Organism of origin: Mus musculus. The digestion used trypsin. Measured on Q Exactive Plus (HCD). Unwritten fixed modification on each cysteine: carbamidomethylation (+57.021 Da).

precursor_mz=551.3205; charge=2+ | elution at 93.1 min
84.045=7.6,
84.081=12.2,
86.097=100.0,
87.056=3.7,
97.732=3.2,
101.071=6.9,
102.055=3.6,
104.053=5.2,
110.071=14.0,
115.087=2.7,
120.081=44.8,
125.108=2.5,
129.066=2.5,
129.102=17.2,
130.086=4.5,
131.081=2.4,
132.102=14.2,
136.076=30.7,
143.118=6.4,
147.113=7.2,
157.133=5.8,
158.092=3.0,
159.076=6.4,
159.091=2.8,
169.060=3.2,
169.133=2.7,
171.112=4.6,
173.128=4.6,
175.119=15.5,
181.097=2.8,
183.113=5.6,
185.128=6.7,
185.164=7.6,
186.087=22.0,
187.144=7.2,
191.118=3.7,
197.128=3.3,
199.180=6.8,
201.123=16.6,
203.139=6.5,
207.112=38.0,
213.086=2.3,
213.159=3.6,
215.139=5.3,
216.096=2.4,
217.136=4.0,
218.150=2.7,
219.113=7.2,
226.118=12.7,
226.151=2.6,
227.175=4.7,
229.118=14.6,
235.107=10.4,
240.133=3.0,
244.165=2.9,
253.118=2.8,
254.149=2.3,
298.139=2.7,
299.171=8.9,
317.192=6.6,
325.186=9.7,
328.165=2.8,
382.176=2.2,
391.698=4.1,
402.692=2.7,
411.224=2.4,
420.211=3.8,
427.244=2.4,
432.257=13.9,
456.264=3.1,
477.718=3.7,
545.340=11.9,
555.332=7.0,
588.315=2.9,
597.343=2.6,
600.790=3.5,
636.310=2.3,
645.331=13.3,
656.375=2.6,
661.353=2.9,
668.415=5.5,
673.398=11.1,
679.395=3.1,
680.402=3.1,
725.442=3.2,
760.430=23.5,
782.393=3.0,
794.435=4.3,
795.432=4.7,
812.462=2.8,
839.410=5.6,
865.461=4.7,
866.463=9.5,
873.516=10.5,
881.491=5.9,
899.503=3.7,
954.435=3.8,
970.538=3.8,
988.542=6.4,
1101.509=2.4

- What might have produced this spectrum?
  1. LDLSQLGTVR: 90%

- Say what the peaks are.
  immonium L/I (86.097), y7 (760.430), a2 (201.123), y1 (175.119), b2 (229.118), y4 (432.257), y5 (545.340), y6 (673.398), y8 (873.516), internal QLG (299.171), immonium Q-NH3 (84.045), immonium Q (101.071), y9 (988.542), y9-H2O (970.538), y1-NH3 (158.092), y6-NH3 (656.375), b4-H2O (411.224)
Probably mixed in: AYFAVFDGHGGVDAAR (3+, m/z 551.60): b2 (235.107), y3 (317.192), b3 (382.176), y7 (645.331), y8 (782.393), y9 (839.410), y10 (954.435), y11 (1101.509)